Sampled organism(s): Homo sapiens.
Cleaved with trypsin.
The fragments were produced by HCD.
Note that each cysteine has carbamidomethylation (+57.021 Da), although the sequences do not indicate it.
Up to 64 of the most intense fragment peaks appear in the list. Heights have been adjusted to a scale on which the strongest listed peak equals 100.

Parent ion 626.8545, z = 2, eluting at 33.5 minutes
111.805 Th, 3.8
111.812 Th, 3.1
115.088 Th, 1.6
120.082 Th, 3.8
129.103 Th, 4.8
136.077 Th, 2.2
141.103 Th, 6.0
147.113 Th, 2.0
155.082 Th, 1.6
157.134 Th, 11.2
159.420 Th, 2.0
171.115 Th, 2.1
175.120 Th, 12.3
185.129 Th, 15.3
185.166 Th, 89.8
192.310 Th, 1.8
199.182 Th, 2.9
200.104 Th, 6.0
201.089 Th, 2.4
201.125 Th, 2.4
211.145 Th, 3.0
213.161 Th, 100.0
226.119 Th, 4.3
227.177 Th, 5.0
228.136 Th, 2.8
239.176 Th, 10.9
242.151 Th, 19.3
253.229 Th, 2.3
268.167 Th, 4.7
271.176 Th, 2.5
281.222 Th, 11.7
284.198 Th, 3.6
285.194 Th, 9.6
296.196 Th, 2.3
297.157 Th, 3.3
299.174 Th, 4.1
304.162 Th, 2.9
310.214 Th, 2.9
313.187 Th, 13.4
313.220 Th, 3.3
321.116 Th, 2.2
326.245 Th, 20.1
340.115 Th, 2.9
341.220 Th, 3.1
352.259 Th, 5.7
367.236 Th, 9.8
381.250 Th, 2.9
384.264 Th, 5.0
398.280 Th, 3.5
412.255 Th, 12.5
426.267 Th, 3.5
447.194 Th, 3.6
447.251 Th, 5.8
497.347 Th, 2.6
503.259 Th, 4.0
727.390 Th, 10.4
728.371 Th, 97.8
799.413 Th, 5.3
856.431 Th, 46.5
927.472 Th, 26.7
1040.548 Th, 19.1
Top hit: VLLAGAPQAQQ[+0.9840]R - strong, 95%
Mods: deamidation on Q11
Calculated monoisotopic mass: 1251.6935 Da
Precursor mass error: +0.7 ppm
Share of listed intensity explained: 74%
Bond coverage: 8 of 11
Protein: Lysyl oxidase homolog 1 (LOXL1, Q08397)
Order not fixed by the main ion series: V1-L2, P7-Q8, A9-Q10
Fragment annotation: 213.161 = b2+ | 728.371 = y6+ | 185.166 = a2+ | 856.431 = y8+ | 927.472 = y9+ | 326.245 = b3+ | 242.151 = int(LAG) | 1040.548 = y10+ | 185.129 = int(LA) | 313.187 = int(LAGA) | 175.120 = y1+ | 157.134 = int(LA-CO) | 200.104 = int(QA) | 799.413 = y7+ | 227.177 = int(LL) | 226.119 = int(PQ) | 503.259 = y4+ | 297.157 = int(APQ) | 199.182 = int(LL-CO) | 304.162 = y2+